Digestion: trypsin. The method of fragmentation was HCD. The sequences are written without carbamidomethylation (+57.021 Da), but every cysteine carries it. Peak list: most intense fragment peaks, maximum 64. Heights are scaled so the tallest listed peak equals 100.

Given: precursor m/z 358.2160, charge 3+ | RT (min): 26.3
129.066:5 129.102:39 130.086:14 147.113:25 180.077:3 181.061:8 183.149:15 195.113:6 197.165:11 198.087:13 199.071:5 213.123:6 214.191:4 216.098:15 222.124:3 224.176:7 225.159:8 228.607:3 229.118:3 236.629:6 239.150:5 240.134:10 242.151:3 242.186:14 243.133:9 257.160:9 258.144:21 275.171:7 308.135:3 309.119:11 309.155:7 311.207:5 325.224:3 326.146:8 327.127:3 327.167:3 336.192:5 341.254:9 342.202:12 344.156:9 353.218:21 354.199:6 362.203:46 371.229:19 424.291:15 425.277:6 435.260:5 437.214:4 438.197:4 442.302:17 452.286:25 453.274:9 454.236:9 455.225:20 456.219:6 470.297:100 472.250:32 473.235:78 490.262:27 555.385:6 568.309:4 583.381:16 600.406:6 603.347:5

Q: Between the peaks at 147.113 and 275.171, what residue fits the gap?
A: Between the peaks lies a gap of 128.058, matching glutamine (Q), for which the residue mass is 128.059.

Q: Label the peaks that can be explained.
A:
147.113  y1
275.171  y2
362.203  y3
490.262  y4
603.347  y5
242.186  b2
371.229  b3
470.297  b4
583.381  b5
129.102  y1-H2O
130.086  y1-NH3
257.160  y2-H2O
258.144  y2-NH3
472.250  y4-H2O
473.235  y4-NH3
236.629  y4-H2O^2+
224.176  b2-H2O
225.159  b2-NH3
353.218  b3-H2O
354.199  b3-NH3
452.286  b4-H2O
453.274  b4-NH3
214.191  a2
442.302  a4
555.385  a5
198.087  int. QS-H2O
216.098  int. QS
229.118  int. EV
242.151  int. LQ
243.133  int. LE
326.146  int. QSQ-H2O
342.202  int. LEV
344.156  int. QSQ

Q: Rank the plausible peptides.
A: KLEVLQSQK (high)

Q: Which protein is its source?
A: Tyrosine-protein phosphatase non-receptor type 6 (PTPN6, P29350), residues 522 to 530.

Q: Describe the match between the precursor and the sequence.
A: Theoretical m/z = 358.2169, thus error = -2.5 ppm.

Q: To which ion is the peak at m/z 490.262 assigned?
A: m/z 490.262 is due to y4, that is, the last 4 residues (QSQK), charge 1+.

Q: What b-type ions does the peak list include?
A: b2, b3, b4 and b5.